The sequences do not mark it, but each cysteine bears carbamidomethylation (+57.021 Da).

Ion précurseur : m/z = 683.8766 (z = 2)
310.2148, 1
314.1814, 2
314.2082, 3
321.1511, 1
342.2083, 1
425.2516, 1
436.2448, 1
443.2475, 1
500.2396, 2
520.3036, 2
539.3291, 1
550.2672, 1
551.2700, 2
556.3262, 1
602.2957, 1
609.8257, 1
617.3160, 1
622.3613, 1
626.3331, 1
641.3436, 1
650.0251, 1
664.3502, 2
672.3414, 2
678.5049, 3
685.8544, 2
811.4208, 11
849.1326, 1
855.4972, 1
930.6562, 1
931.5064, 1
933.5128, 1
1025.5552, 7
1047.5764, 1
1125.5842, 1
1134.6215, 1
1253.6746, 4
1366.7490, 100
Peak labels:
436.2448 → y4
551.2700 → y5 +D
664.3502 → y6 +I
811.4208 → y7 +F
1025.5552 → y8 +K(+86.04)
1253.6746 → y10 +DL
342.2083 → b3 +IDL
556.3262 → b4 +K(+86.04)
931.5064 → b7 +FID
314.2082 → a3
1366.7490 → precursor
Candidates:
#1 IDLK(+86.04)FIDTTSK - highly likely, 90%
Mods: hydroxyisobutyrylation on K4 | Error: -0.4 ppm | Intensity explained: 79% | Bonds covered: 6 of 10 | Source protein: Large ribosomal subunit protein uL3 (Rpl3, P27659) | Residues: 363-373 | Organism: Mus musculus

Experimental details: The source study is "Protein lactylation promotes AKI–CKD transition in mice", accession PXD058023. The sample comes from Mus musculus. Experimental condition: material: kidney. The sample was digested using trypsin. Spectrometer: timsTOF Pro. Fragment peaks have been charge-reduced to 1+ wherever their charge could be determined.